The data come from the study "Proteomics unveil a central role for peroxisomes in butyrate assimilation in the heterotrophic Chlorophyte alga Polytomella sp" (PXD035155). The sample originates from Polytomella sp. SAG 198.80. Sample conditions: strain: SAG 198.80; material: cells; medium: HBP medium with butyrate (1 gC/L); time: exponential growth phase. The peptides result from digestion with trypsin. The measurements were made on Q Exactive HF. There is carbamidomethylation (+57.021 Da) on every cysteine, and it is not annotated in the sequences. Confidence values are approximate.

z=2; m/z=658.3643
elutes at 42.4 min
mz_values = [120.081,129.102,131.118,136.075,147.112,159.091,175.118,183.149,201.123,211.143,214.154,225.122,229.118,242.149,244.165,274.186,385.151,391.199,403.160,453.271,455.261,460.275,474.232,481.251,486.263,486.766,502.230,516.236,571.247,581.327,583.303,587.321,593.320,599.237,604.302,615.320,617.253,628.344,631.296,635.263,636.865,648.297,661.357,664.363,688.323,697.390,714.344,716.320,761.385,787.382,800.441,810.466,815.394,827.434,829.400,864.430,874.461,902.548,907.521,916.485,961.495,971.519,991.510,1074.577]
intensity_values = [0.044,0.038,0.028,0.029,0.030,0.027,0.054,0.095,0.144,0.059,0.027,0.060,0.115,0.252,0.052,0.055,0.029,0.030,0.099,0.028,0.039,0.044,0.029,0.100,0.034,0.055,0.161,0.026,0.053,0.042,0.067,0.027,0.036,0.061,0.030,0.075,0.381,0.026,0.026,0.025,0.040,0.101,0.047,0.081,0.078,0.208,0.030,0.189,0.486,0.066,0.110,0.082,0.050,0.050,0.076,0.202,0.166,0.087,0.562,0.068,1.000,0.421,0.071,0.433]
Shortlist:
1) IQLPSW[Dioxidation]VDVVK [0.85]
2) other [0.15]
Mods: dioxidation on W6
Theoretical neutral mass: 1314.7184 Da
Mass error: -3.3 ppm
Backbone bonds with an ion: 4 of 10
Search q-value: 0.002
Source protein: Small ribosomal subunit protein eS19 (PPAR00522_LOCUS6168, A0A7S0UYS0)
Location: 31-41
Precursor neutral mass: 1314.714 Da
Labelled peaks:
mz,ion
129.102,y1-H2O
147.112,y1
159.091,imm(W)
214.154,a2
225.122,b2-NH3
242.149,b2
385.151,internal PSW[Dioxidation]-H2O
403.160,internal PSW[Dioxidation]
460.275,y4
481.251,y8 2+
502.230,internal PSW[Dioxidation]V
617.253,internal PSW[Dioxidation]VD
716.320,internal PSW[Dioxidation]VDV
961.495,y8
1074.577,y9